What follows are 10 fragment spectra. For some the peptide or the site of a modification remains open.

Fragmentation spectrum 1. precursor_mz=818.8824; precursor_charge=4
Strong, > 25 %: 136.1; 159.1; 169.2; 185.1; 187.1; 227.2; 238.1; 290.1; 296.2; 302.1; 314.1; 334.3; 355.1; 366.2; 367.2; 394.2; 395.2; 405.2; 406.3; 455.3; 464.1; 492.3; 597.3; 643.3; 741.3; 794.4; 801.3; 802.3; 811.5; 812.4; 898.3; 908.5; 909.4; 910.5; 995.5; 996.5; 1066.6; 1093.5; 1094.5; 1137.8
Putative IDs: no reliable match

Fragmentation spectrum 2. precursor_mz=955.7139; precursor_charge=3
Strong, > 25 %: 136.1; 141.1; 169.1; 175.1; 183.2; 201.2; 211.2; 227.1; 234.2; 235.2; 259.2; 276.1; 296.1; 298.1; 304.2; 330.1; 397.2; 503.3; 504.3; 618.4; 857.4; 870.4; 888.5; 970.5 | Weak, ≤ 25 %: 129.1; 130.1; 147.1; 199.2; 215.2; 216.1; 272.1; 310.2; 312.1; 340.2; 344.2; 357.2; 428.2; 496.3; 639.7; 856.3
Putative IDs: no reliable match

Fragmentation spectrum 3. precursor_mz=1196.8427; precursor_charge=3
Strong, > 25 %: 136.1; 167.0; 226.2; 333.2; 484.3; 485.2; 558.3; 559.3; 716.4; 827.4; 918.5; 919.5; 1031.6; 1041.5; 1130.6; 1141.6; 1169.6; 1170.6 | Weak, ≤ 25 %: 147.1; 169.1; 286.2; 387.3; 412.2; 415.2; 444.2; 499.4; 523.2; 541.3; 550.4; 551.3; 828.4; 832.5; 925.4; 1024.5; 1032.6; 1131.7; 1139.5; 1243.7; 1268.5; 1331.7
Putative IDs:
1. REES(+79.97)PMDVDQPS(+79.97)PSAQDTQSIVISDGTPQGEK | 0.55
2. REES(+79.97)PMDVDQPSPS(+79.97)AQDTQSIVISDGTPQGEK | 0.10
3. REES(+79.97)PMDVDQPSPSAQDT(+79.97)QSIVISDGTPQGEK | 0.10
4. REES(+79.97)PMDVDQPSPSAQDTQS(+79.97)IVISDGTPQGEK | 0.10
What each peak is (first sequence):
147.1  y1
333.2  y3
167.0  y3++
558.3  y5
716.4  y7
918.5  y9
1031.6  y10
1130.6  y11
1243.7  y12
286.2  b2
415.2  b3
925.4  b7
1024.5  b8
1139.5  b9
444.2  y4-NH3
541.3  y5-NH3
484.3  b4-H3PO4
827.4  b7-H3PO4
1041.5  b9-H3PO4
1169.6  b10-H3PO4
387.3  a3
485.2  b4-H3PO4 iso1
559.3  y5 iso1
828.4  b7-H3PO4 iso1
919.5  y9 iso1
1131.7  y11 iso1
1170.6  b10-H3PO4 iso1

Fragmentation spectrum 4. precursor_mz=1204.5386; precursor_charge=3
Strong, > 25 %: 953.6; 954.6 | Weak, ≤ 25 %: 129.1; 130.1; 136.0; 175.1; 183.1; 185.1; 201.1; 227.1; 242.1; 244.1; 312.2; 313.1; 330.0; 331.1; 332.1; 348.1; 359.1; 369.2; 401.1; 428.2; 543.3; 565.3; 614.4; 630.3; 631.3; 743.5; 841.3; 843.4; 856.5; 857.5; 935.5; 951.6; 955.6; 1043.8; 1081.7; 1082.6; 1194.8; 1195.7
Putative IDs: none found

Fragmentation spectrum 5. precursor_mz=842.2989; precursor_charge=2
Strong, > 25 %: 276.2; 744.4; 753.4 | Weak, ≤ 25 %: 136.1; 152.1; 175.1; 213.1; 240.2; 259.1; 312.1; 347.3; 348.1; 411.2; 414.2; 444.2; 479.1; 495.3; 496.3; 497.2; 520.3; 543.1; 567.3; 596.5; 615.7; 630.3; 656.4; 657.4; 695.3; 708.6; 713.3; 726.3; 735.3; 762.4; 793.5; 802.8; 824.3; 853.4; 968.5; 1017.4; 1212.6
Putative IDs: unknown

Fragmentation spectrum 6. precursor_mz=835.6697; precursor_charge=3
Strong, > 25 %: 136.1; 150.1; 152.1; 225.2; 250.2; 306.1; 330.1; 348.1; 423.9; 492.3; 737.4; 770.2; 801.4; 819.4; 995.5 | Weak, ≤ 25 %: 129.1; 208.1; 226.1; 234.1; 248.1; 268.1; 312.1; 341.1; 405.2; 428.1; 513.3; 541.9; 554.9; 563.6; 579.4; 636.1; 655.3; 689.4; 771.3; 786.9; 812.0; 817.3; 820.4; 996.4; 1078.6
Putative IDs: no confident match

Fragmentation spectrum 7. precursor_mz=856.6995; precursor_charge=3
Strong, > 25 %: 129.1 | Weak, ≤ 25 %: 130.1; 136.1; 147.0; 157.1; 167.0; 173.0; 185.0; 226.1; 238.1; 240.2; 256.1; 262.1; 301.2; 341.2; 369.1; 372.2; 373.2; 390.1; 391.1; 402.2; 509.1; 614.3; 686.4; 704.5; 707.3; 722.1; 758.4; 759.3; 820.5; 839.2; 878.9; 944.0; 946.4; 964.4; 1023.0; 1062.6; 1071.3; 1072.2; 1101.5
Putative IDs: no peptide assigned

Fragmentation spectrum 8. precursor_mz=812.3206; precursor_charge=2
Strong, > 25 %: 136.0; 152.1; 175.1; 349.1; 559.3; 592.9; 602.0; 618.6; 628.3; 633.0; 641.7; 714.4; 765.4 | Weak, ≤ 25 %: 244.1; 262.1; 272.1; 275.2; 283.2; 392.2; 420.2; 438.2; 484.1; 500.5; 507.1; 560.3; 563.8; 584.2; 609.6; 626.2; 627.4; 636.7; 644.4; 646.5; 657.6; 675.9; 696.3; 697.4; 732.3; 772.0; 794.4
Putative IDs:
1. SSS(+79.97)PGQHHS(+79.97)PLSSR | 0.60
2. SS(+79.97)SPGQHHS(+79.97)PLSSR | 0.20
3. S(+79.97)SSPGQHHS(+79.97)PLSSR | 0.15
What each peak is (first sequence):
262.1  y2
349.1  y3
559.3  y5
641.7  y11++
628.3  y6-H3PO4
765.4  y7-H3PO4
592.9  y11-H3PO4++
244.1  b3-H3PO4
484.1  b9-H3PO4++
175.1  y1 or b2
633.0  b12-H3PO4++ or y11-H2O++
560.3  y5 iso1

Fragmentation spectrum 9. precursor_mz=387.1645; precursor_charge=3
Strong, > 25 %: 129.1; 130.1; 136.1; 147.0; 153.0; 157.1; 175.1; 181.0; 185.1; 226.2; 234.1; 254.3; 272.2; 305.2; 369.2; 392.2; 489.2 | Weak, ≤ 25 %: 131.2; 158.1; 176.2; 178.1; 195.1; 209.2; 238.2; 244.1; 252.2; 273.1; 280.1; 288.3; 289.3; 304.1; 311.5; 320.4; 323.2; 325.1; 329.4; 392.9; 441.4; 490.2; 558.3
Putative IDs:
1. T(+79.97)PPKS(+79.97)PSASK | 0.95
2. T(+79.97)PPKSPS(+79.97)ASK | 0.05
What each peak is (first sequence):
147.0  y1
234.1  y2
305.2  y3
153.0  y3++
392.2  y4
489.2  y5
392.9  y7++
441.4  y8++
558.3  y6-H3PO4
181.0  b2-H3PO4

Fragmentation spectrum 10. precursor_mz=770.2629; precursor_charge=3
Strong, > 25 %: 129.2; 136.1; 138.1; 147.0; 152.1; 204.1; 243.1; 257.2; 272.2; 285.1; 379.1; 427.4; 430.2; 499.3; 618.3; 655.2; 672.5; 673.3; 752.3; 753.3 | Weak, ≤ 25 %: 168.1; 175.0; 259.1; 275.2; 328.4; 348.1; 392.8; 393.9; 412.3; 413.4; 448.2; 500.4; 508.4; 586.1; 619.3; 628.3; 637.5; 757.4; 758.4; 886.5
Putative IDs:
1. HFYS(+79.97)SS(+79.97)ES(+79.97)EEEEESHKK | 0.35
2. HFYS(+79.97)S(+79.97)SES(+79.97)EEEEESHKK | 0.30
3. HFYS(+79.97)S(+79.97)S(+79.97)ESEEEEESHKK | 0.25
4. HFYSS(+79.97)S(+79.97)ES(+79.97)EEEEESHKK | 0.10
What each peak is (first sequence):
147.0  y1
275.2  y2
138.1  y2++
412.3  y3
499.3  y4
628.3  y5
757.4  y6
379.1  y6++
886.5  y7
508.4  y8++
285.1  b2
448.2  b3
129.2  y1-H2O
430.2  b3-H2O
259.1  b4-H3PO4++
257.2  a2 or y2-H2O
136.1  Imm-Y

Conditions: The sample derives from Mus musculus. Spectrometer: Orbitrap Fusion Lumos. Fragments were measured at unit resolution, so match them within 0.5 m/z.